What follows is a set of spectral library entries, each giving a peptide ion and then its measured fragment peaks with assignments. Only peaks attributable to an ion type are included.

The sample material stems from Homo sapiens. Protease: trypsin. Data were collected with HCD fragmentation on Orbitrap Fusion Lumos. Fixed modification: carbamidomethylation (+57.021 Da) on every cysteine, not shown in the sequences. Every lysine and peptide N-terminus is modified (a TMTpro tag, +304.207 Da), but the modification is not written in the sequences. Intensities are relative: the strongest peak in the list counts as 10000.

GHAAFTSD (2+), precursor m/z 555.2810
pic 110.072 intensité 249 [immonium H]
pic 120.081 intensité 941 [immonium F]
pic 161.092 intensité 361 [internal TS-CO]
pic 171.076 intensité 262 [internal TS-H2O]
pic 189.087 intensité 667 [internal TS]
pic 191.118 intensité 223 [internal AF-CO]
pic 203.066 intensité 196 [y2-H2O]
pic 219.113 intensité 146 [internal AF]
pic 221.077 intensité 969 [y2]
pic 221.128 intensité 381 [internal FT-CO]
pic 231.113 intensité 259 [internal FT-H2O]
pic 249.123 intensité 433 [internal FT]
pic 290.150 intensité 102 [internal AAF]
pic 302.150 intensité 187 [internal AFT-H2O]
pic 304.114 intensité 221 [y3-H2O]
pic 312.183 intensité 123 [b4-H2O²⁺]
pic 320.161 intensité 136 [internal AFT]
pic 321.188 intensité 10000 [b4²⁺]
pic 322.124 intensité 295 [y3]
pic 362.236 intensité 568 [b1]
pic 394.722 intensité 1143 [b5²⁺]
pic 436.241 intensité 1659 [b6-H2O²⁺]
pic 445.246 intensité 240 [b6²⁺]
pic 451.182 intensité 148 [y4-H2O]
pic 471.300 intensité 533 [a2]
pic 479.757 intensité 109 [b7-H2O²⁺]
pic 488.763 intensité 101 [b7²⁺]
pic 499.295 intensité 2379 [b2]
pic 542.337 intensité 431 [a3]
pic 546.275 intensité 111 [parent-H2O²⁺]
pic 570.332 intensité 2120 [b3]
pic 613.374 intensité 380 [a4]
pic 641.369 intensité 2510 [b4]
pic 760.442 intensité 356 [a5]
pic 788.437 intensité 571 [b5]
P(correct): 99%

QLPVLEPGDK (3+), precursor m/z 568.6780
pic 155.081 intensité 594 [internal PG]
pic 169.133 intensité 779 [internal PV-CO]
pic 197.128 intensité 442 [internal PV]
pic 215.139 intensité 330 [internal LE-CO]
pic 243.134 intensité 756 [internal LE]
pic 270.108 intensité 419 [internal PGD]
pic 305.214 intensité 807 [intact tag]
pic 310.212 intensité 452 [internal LPV]
pic 360.714 intensité 6460 [y4²⁺]
pic 405.278 intensité 311 [a1]
pic 433.273 intensité 3806 [b1]
pic 439.255 intensité 260 [internal PVLE]
pic 451.320 intensité 4988 [y1]
pic 518.362 intensité 640 [a2]
pic 546.357 intensité 10000 [b2]
pic 566.347 intensité 1929 [y2]
pic 623.369 intensité 4822 [y3]
pic 643.411 intensité 569 [b3]
pic 714.484 intensité 1093 [a4]
pic 720.421 intensité 7388 [y4]
pic 725.451 intensité 141 [b4-NH3]
pic 742.478 intensité 7612 [b4]
pic 827.567 intensité 229 [a5]
pic 831.453 intensité 645 [y5-H2O]
pic 849.464 intensité 363 [y5]
pic 855.562 intensité 1969 [b5]
pic 956.611 intensité 229 [a6]
pic 962.548 intensité 196 [y6]
pic 984.605 intensité 2183 [b6]
P(correct): 99%

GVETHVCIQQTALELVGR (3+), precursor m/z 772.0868
pic 110.071 intensité 5406 [immonium H]
pic 175.119 intensité 1045 [y1]
pic 232.140 intensité 1167 [y2]
pic 237.135 intensité 526 [internal HV]
pic 239.114 intensité 401 [internal TH]
pic 260.107 intensité 393 [internal VC]
pic 305.215 intensité 1391 [intact tag]
pic 331.209 intensité 505 [y3]
pic 405.725 intensité 1389 [b5-H2O²⁺]
pic 414.231 intensité 446 [internal QTAL]
pic 414.731 intensité 10000 [b5²⁺]
pic 444.293 intensité 1298 [y4]
pic 461.304 intensité 472 [b2]
pic 464.265 intensité 3168 [b6²⁺]
pic 544.280 intensité 6614 [b7²⁺]
pic 573.335 intensité 1125 [y5]
pic 590.347 intensité 2290 [b3]
pic 600.822 intensité 1186 [b8²⁺]
pic 663.401 intensité 381 [a4]
pic 664.852 intensité 1758 [b9²⁺]
pic 673.383 intensité 1114 [b4-H2O]
pic 686.420 intensité 899 [y6]
pic 691.395 intensité 5999 [b4]
pic 720.369 intensité 342 [b10-NH3²⁺]
pic 728.881 intensité 800 [b10²⁺]
pic 757.456 intensité 2026 [y7]
pic 766.415 intensité 821 [parent-NH3³⁺]
pic 770.400 intensité 1020 [b11-H2O²⁺]
pic 800.460 intensité 687 [a5]
pic 805.917 intensité 369 [b12-H2O²⁺]
pic 806.417 intensité 424 [b12-NH3²⁺]
pic 828.453 intensité 2200 [b5]
pic 858.504 intensité 3455 [y8]
pic 862.959 intensité 647 [y15²⁺]
pic 927.521 intensité 1178 [b6]
pic 935.986 intensité 480 [b14²⁺]
pic 968.553 intensité 484 [y9-H2O]
pic 969.536 intensité 620 [y9-NH3]
pic 986.562 intensité 4316 [y9]
pic 1087.561 intensité 480 [b7]
pic 1096.611 intensité 645 [y10-H2O]
pic 1097.592 intensité 1526 [y10-NH3]
pic 1114.620 intensité 5015 [y10]
pic 1227.704 intensité 3343 [y11]
pic 1370.707 intensité 1305 [y12-NH3]
pic 1387.735 intensité 8104 [y12]
pic 1486.803 intensité 2329 [y13]
pic 1623.864 intensité 385 [y14]
P(correct): 98%

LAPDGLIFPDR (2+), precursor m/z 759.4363
pic 120.081 intensité 288 [immonium F]
pic 175.119 intensité 3444 [y1]
pic 213.087 intensité 222 [internal PD]
pic 273.119 intensité 183 [y2-NH3]
pic 284.197 intensité 141 [internal GLI]
pic 305.215 intensité 1027 [intact tag]
pic 370.172 intensité 1344 [y3-NH3]
pic 383.193 intensité 266 [internal PDGL]
pic 387.199 intensité 1188 [y3]
pic 390.304 intensité 1198 [a1]
pic 418.299 intensité 3394 [b1]
pic 461.342 intensité 171 [a2]
pic 489.336 intensité 3297 [b2]
pic 496.276 intensité 202 [internal PDGLI]
pic 517.240 intensité 688 [y4-NH3]
pic 534.267 intensité 742 [y4]
pic 643.344 intensité 244 [internal PDGLIF]
pic 647.351 intensité 362 [y5]
pic 701.416 intensité 2165 [b4]
pic 750.433 intensité 230 [parent-H2O²⁺]
pic 817.456 intensité 10000 [y7]
pic 843.524 intensité 367 [a6]
pic 871.521 intensité 2119 [b6]
pic 915.455 intensité 187 [y8-NH3]
pic 932.482 intensité 242 [y8]
pic 956.610 intensité 187 [a7]
pic 984.604 intensité 1482 [b7]
pic 1029.535 intensité 4021 [y9]
pic 1100.572 intensité 2887 [y10]
pic 1131.672 intensité 834 [b8]
P(correct): 99%

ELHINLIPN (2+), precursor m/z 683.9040
pic 110.071 intensité 632 [immonium H]
pic 213.087 intensité 233 [y2-NH3]
pic 228.134 intensité 224 [internal IN]
pic 230.113 intensité 2791 [y2]
pic 399.245 intensité 1614 [b4²⁺]
pic 434.258 intensité 373 [b1]
pic 456.267 intensité 10000 [b5²⁺]
pic 512.809 intensité 2467 [b6²⁺]
pic 519.344 intensité 406 [a2]
pic 547.341 intensité 1293 [b2]
pic 656.403 intensité 424 [a3]
pic 797.487 intensité 519 [b4]
pic 911.528 intensité 958 [b5]
pic 996.617 intensité 266 [a6]
pic 1024.612 intensité 811 [b6]
pic 1137.696 intensité 279 [b7]
P(correct): 95%